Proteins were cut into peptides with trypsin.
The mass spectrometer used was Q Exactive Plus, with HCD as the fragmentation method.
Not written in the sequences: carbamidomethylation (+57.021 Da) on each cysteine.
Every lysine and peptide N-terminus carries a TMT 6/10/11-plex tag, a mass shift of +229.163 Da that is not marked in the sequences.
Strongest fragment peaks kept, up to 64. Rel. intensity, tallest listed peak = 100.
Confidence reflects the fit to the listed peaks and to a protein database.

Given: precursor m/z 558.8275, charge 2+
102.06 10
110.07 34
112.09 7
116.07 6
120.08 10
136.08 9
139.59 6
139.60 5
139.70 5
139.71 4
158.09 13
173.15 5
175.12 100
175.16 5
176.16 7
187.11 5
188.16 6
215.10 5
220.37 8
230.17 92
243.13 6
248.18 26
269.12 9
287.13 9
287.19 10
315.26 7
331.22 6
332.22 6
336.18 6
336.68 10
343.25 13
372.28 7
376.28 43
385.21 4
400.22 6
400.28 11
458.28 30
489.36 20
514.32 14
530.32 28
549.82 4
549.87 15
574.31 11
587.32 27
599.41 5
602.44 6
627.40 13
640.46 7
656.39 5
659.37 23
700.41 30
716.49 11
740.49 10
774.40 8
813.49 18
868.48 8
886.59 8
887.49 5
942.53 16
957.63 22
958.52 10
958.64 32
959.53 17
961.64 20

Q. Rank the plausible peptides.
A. LDEILER
Posterior probability: 99%

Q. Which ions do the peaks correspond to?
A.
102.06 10 E immonium
110.07 34 none
112.09 7 R-NH3 immonium
116.07 6 none
120.08 10 none
136.08 9 none
139.59 6 none
139.60 5 none
139.70 5 none
139.71 4 none
158.09 13 y1-NH3
173.15 5 none
175.12 100 y1
175.16 5 none
176.16 7 none
187.11 5 none
188.16 6 none
215.10 5 none
220.37 8 none
230.17 92 tag ion
243.13 6 none
248.18 26 none
269.12 9 none
287.13 9 y2-NH3
287.19 10 none
315.26 7 a1
331.22 6 none
332.22 6 none
336.18 6 none
336.68 10 none
343.25 13 b1
372.28 7 none
376.28 43 none
385.21 4 none
400.22 6 y3-NH3
400.28 11 none
458.28 30 b2
489.36 20 none
514.32 14 none
530.32 28 none
549.82 4 p-H2O 2+
549.87 15 none
574.31 11 none
587.32 27 b3
599.41 5 none
602.44 6 none
627.40 13 none
640.46 7 none
656.39 5 none
659.37 23 y5
700.41 30 b4
716.49 11 none
740.49 10 none
774.40 8 y6
813.49 18 b5
868.48 8 none
886.59 8 none
887.49 5 none
942.53 16 b6
957.63 22 none
958.52 10 none
958.64 32 none
959.53 17 none
961.64 20 none

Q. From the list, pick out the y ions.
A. y1, y5 and y6.

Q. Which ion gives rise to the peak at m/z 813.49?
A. Identity of m/z 813.49: b5 - the first 5 residues (LDEIL), charge 1+.

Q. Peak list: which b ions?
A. b1, b2, b3, b4, b5 and b6.